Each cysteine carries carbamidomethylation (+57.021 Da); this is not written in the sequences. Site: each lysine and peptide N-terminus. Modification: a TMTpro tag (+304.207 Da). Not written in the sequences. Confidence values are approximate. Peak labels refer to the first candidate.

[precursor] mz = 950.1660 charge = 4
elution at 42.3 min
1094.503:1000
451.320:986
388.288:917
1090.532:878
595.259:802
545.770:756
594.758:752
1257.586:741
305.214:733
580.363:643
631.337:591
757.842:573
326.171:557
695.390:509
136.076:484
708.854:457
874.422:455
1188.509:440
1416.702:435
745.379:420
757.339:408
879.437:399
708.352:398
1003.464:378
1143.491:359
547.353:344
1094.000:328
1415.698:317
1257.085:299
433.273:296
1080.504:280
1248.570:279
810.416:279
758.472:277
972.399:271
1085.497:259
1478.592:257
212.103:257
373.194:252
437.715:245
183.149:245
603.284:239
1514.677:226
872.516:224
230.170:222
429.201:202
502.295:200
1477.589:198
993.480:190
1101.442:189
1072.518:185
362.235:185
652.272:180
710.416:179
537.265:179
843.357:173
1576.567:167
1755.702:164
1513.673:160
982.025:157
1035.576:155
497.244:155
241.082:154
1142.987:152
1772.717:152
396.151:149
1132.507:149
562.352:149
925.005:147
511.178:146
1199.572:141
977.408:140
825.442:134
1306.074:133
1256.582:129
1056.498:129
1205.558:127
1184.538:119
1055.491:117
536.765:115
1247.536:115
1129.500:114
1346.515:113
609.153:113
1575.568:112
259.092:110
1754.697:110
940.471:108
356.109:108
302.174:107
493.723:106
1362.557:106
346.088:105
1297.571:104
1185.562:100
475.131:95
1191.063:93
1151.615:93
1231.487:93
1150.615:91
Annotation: 451.320: y1 +K | 580.363: y2 +E | 695.390: y3 +D | 810.416: y4 +D | 977.408: y5 +S[+79.9663] | 1188.509: y7 +PN | 594.758: y7²⁺ | 652.272: y8²⁺ +D | 1513.673: y10 +PL | 757.339: y10²⁺ | 362.235: b1 +G | 433.273: b2 +A | 843.357: b5 +S[+79.9663]EN | 972.399: b6 +E | 1101.442: b7 +E | 1575.568: b11 | 1142.987: b14²⁺ +YNK | 562.352: y2-H2O | 879.437: y5-H3PO4 | 993.480: y6-H3PO4 | 497.244: y6-H3PO4²⁺ | 1090.532: y7-H3PO4 | 545.770: y7-H3PO4²⁺ | 1205.558: y8-H3PO4 | 603.284: y8-H3PO4²⁺ | 1415.698: y10-H3PO4 | 708.352: y10-H3PO4²⁺ | 502.295: b3-H3PO4 | 631.337: b4-H3PO4 | 745.379: b5-H3PO4 | 874.422: b6-H3PO4 | 1003.464: b7-H3PO4 | 1132.507: b8-H3PO4 | 1247.536: b9-H3PO4 | 1362.557: b10-H3PO4 | 1477.589: b11-H3PO4 | 1754.697: b13-H3PO4 | 1094.000: b14-H3PO4²⁺ | 1256.582: b17-H3PO4²⁺ | 212.103: int PN | 241.082: int EE-H2O | 259.092: int EE | 326.171: int PLD | 346.088: int DDD | 475.131: int EDDD | 537.265: int PLDPN | 547.353: int NK | 609.153: int PNS[+79.9663]DD | 710.416: int YNK | 758.472: int KPLD | 825.442: int DYNK | 136.076: immonium Y | 305.214: intact tag | 595.259: y7²⁺ 13C | 708.854: y10-H3PO4²⁺ 13C | 757.842: y10²⁺ 13C | 1143.491: b14²⁺ 13C | 1257.085: b17-H3PO4²⁺ 13C | 1257.586: b17-H3PO4²⁺ 13C2 | 1416.702: y10-H3PO4 13C | 1478.592: b11-H3PO4 13C | 1514.677: y10 13C | 1576.567: b11 13C | 1755.702: b13-H3PO4 13C
What it could be:
- GAS[+79.9663]ENEEEDDDYNKPLDPNS[+79.9663]DDEK (99%)
Formula: C133[13C]21H238N32[15N]6O68P2
Monoisotopic mass: 3796.6336 Da
Share of listed intensity explained: 74%
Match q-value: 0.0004
Protein's organism: Homo sapiens
Observed mass: 3796.635 Da
Order not shown by the fragments: S3-N5, E8-D11, Y12-K14, P15-L16, P18-N19

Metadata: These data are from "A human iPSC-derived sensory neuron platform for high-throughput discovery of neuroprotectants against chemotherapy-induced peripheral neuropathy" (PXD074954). Biological source: Homo sapiens. Sample conditions: run type: fraction series; extract: Fe-NTA phosphopeptide enrichment; fraction: 17. The digesting enzyme was trypsin. Fragment spectra were generated by HCD and measured on Orbitrap Ascend.